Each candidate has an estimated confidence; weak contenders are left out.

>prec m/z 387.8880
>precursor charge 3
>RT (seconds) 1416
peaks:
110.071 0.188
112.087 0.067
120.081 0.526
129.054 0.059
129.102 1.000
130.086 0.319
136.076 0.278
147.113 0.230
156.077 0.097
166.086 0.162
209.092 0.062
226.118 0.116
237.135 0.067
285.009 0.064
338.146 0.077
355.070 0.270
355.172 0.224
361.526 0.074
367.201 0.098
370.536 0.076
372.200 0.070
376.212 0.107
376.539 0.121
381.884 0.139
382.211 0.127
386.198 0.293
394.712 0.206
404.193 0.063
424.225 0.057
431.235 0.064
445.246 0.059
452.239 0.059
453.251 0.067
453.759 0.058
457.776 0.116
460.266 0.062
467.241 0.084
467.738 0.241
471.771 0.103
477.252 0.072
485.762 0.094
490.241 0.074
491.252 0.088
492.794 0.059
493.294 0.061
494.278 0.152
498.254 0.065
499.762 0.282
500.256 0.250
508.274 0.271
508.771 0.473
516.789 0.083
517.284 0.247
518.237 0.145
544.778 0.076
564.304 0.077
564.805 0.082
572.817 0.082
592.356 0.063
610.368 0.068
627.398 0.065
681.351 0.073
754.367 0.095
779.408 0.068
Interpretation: QSRYPRINK (99%)
Monoisotopic mass: 1160.6414 Da | Precursor error: +0.6 ppm | Source protein: UTP--glucose-1-phosphate uridylyltransferase (UGP2, Q16851) | Position in protein: 190-198 | Organism: Homo sapiens
Fragment assignments:
  112.087 imm R-NH3
  129.102 y1-H2O
  130.086 y1-NH3
  136.076 imm Y
  147.113 y1
  355.172 b3-NH3
  372.200 b3
  381.884 parent-H2O+++
  382.211 parent-NH3+++
  386.198 b6-NH3++
  394.712 b6++
  499.762 b8-NH3++
  508.274 b8++
  518.237 b4-NH3
  610.368 y5-NH3
  627.398 y5

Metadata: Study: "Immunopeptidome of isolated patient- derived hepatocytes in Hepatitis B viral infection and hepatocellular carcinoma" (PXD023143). Taxon: Homo sapiens. Recorded for this sample: extract: HLA-I bound peptides (immunoprecipitation). The peptides went into the measurement without being digested by a protease. Acquired on Orbitrap Fusion Lumos with HCD.